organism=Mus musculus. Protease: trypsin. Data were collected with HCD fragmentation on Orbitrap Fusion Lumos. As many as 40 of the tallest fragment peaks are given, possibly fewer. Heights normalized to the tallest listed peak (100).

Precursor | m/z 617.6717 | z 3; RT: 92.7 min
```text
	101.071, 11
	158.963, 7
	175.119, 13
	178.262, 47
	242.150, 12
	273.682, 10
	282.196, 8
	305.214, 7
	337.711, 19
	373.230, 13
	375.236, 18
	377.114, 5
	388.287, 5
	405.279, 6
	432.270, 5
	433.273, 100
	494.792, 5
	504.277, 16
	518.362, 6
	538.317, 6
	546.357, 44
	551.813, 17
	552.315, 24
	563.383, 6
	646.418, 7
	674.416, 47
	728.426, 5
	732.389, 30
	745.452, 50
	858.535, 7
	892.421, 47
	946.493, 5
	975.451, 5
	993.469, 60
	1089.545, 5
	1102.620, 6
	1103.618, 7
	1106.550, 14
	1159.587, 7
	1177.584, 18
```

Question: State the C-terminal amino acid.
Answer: Arginine, written R.

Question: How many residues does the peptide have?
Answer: 13 residues long.

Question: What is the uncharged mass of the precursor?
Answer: 1849.993 Da, i.e. (m/z − 1.00728) × 3.

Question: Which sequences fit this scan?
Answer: [+304.2071]-QLQALTC[+57.0215]DLESLR
Posterior probability: 0.99

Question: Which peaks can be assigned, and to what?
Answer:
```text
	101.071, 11 immonium Q
	158.963, 7 ?
	175.119, 13 y1
	178.262, 47 ?
	242.150, 12 internal-LQ
	273.682, 10 ?
	282.196, 8 ?
	305.214, 7 tag ion
	337.711, 19 ?
	373.230, 13 ?
	375.236, 18 y3
	377.114, 5 internal-TC[+57.0215]D
	388.287, 5 ?
	405.279, 6 a1
	432.270, 5 ?
	433.273, 100 b1
	494.792, 5 ?
	504.277, 16 y4
	518.362, 6 a2
	538.317, 6 ?
	546.357, 44 b2
	551.813, 17 ?
	552.315, 24 ?
	563.383, 6 ?
	646.418, 7 a3
	674.416, 47 b3
	728.426, 5 b4-NH3
	732.389, 30 y6
	745.452, 50 b4
	858.535, 7 b5
	892.421, 47 y7
	946.493, 5 ?
	975.451, 5 y8-H2O
	993.469, 60 y8
	1089.545, 5 ?
	1102.620, 6 ?
	1103.618, 7 ?
	1106.550, 14 y9
	1159.587, 7 y10-H2O
	1177.584, 18 y10
```

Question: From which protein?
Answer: Glial fibrillary acidic protein (Gfap, P03995), residues 285 to 297.

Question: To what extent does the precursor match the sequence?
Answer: Expected m/z 617.6704; deviation +2.2 ppm.